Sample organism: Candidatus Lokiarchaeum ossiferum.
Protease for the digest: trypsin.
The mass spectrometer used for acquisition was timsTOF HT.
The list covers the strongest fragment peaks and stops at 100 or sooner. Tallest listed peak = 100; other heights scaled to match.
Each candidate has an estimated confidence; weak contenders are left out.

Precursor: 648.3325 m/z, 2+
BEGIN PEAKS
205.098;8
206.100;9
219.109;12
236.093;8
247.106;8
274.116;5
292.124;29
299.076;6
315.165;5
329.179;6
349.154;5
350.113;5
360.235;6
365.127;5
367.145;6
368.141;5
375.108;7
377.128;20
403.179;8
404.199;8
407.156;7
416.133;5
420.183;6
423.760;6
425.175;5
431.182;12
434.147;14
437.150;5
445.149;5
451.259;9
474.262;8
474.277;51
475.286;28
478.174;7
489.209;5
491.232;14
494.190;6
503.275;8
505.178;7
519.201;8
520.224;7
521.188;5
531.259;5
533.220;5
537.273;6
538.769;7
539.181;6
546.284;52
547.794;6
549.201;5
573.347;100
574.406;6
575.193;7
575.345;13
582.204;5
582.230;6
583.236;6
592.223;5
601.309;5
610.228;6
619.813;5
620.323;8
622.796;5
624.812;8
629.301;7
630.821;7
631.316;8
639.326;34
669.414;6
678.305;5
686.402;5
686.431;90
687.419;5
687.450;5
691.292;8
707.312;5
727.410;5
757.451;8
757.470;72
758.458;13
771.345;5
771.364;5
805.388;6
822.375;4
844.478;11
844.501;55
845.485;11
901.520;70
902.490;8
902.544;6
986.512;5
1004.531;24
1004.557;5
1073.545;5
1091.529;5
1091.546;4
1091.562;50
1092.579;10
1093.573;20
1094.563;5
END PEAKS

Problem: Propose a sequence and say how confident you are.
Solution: GFSCGSAIVGGGKR
Reliability: 99%

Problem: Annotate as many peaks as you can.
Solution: 573.347 y6, 686.431 y7, 757.470 y8, 901.520 y10, 844.501 y9, 546.284 y12(2+), 474.277 y5, 1091.562 y12, 639.326 p-H2O(2+), 292.124 b3, 1004.531 y11, 377.128 b4-H2O, 434.147 b5-H2O, 451.259 y10(2+), 205.098 b2, 610.228 b7, 537.273 y12-H2O(2+), 329.179 int. GSAI, 360.235 y3, 582.230 a7, 986.512 y11-H2O, 592.223 b7-H2O, 619.813 y13(2+), 1073.545 y12-H2O, 274.116 b3-H2O, 822.375 b9

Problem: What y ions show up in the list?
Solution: y3, y5, y6, y7, y8, y9, y10, y11, y12 and y13.

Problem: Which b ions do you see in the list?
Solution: b2, b3, b7 and b9.